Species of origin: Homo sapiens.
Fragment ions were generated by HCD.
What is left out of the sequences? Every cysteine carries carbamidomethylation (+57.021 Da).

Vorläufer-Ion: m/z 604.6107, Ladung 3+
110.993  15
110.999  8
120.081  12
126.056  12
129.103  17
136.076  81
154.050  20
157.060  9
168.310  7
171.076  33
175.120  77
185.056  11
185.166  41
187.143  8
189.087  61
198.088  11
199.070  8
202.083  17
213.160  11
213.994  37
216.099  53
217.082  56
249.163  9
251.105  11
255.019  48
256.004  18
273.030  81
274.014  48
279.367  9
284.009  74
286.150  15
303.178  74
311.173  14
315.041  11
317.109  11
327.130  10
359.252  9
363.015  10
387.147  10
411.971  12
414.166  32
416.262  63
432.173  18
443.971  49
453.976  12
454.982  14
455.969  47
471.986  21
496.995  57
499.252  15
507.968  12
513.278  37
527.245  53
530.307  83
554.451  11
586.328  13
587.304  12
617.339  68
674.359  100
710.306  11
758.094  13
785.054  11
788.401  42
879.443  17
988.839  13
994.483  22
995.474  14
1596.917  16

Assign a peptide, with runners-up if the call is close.
SENTLYSNDNGSNLQR
Assignment confidence: 99%
Other possibilities: n/a

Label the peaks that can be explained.
674.359 y6, 530.307 y4, 136.076 immonium Y, 175.120 y1, 303.178 y2, 617.339 y5, 416.262 y3, 189.087 a2, 217.082 b2, 216.099 int NT, 527.245 b5-H2O, 788.401 y7, 513.278 y4-NH3, 414.166 b4-H2O, 432.173 b4, 202.083 int SN, 286.150 y2-NH3, 317.109 int SND, 198.088 int NT-H2O, 251.105 int YS, 199.070 b2-H2O

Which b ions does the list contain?
b2 and b4.

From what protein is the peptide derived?
Serum response factor-binding protein 1 (SRFBP1, Q8NEF9), residues 145 to 160.

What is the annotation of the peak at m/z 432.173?
It is b4 at m/z 432.173: the first 4 residues (SENT), charge 1+.